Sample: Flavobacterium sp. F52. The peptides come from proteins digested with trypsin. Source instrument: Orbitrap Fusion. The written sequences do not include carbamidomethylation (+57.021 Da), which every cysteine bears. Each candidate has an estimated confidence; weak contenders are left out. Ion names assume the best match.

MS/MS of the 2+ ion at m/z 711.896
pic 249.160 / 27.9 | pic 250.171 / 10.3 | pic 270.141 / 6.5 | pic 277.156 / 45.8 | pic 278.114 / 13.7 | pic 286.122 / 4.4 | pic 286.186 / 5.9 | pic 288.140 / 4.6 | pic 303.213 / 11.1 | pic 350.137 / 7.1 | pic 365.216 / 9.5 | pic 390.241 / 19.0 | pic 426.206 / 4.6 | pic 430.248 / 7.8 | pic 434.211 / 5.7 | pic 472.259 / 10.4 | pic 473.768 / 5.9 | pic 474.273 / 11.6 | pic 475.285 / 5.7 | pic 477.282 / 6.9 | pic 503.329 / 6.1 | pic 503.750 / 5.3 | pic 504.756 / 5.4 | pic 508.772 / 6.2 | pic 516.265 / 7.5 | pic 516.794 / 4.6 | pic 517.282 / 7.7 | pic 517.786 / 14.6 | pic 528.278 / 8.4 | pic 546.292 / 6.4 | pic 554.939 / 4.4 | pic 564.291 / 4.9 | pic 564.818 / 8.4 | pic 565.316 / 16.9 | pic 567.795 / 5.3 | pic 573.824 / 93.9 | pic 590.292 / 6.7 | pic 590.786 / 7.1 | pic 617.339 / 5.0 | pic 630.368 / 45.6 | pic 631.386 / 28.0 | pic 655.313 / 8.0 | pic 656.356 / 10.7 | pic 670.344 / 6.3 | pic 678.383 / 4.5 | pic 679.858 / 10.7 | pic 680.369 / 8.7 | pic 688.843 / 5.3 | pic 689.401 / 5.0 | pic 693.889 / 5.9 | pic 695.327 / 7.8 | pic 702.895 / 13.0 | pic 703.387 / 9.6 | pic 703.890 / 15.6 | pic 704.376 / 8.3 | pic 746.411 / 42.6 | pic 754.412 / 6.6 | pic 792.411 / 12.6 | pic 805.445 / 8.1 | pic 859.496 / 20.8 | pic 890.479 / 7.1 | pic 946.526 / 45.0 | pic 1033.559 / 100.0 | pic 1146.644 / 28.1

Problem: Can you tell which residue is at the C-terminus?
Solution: That is arginine (R).

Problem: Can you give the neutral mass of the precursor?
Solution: 1421.777 Da = 2 × (m/z − 1.00728).

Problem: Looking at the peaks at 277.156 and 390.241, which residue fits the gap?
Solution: Peak-to-peak difference 113.085; matches leucine or isoleucine (L/I), residue mass 113.084.

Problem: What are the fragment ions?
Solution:
m/z 303.213: y2 +KR
m/z 503.329: y4 +SL
m/z 631.386: y5 +Q
m/z 746.411: y6 +D
m/z 859.496: y7 +L
m/z 430.248: y7^2+
m/z 946.526: y8 +S
m/z 473.768: y8^2+
m/z 1033.559: y9 +S
m/z 517.282: y9^2+
m/z 1146.644: y10 +L
m/z 573.824: y10^2+
m/z 630.368: y11^2+ +L
m/z 277.156: b2 +YL
m/z 390.241: b3 +L
m/z 792.411: b7
m/z 286.186: y2-NH3
m/z 508.772: y9-NH3^2+
m/z 564.818: y10-H2O^2+
m/z 565.316: y10-NH3^2+
m/z 546.292: b5-H2O
m/z 249.160: a2
m/z 702.895: prec-H2O^2+
m/z 703.387: prec-NH3^2+
m/z 703.890: prec-NH3^2+ iso1

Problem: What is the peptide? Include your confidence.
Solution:
- YLLSSLDQSLKR [0.99]

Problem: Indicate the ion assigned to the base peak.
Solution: The peak at m/z 1033.559 is assigned to y9, which represents the last 9 residues (SSLDQSLKR), charge 1+.

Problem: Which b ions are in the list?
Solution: b2, b3 and b7.

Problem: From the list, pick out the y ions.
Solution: y2, y4, y5, y6, y7, y8, y9, y10 and y11.

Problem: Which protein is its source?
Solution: Aldo/keto reductase (NU08_0124, A0A444W456, Flavobacterium anhuiense), residues 104 to 115; the same sequence is also encoded elsewhere (other genes: 1).